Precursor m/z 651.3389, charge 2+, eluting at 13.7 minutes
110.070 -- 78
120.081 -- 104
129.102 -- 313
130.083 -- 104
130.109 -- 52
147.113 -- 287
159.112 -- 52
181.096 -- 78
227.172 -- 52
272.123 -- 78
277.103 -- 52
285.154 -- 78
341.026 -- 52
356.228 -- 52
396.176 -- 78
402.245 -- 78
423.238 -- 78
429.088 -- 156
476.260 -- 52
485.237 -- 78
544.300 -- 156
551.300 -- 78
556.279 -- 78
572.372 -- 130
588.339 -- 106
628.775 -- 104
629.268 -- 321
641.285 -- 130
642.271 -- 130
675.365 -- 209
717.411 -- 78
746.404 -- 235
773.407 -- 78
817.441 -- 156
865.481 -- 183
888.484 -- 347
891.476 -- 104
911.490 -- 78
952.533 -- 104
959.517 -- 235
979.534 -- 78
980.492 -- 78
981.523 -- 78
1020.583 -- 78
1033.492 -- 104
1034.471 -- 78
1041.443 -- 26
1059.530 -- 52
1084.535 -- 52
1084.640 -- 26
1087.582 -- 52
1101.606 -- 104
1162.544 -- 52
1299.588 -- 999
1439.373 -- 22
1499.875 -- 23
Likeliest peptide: EAAAAAAASADALAK
Assignment confidence: secure
Calculated mass: 1300.6623 Da; Order taken from the database: E1-A2, A10-L13
Labelled peaks: 147.11 = y1 +K, 588.34 = y6, 675.37 = y7 +S, 746.40 = y8 +A, 817.44 = y9 +A, 888.48 = y10 +A, 959.52 = y11 +A, 1101.61 = y13 +AA, 551.30 = y13 2+, 272.12 = b3 +EAA, 485.24 = b6 +AAA, 556.28 = b7 +A, 1084.54 = b13, 129.10 = y1-H2O

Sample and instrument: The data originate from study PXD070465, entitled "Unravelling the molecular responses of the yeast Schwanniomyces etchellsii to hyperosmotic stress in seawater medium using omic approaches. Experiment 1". The sample: organism: Schwanniomyces etchellsii; strain: CECT 11406; material: yeast cells. Digestion protease: trypsin. Note that the instrument was TripleTOF 6600+.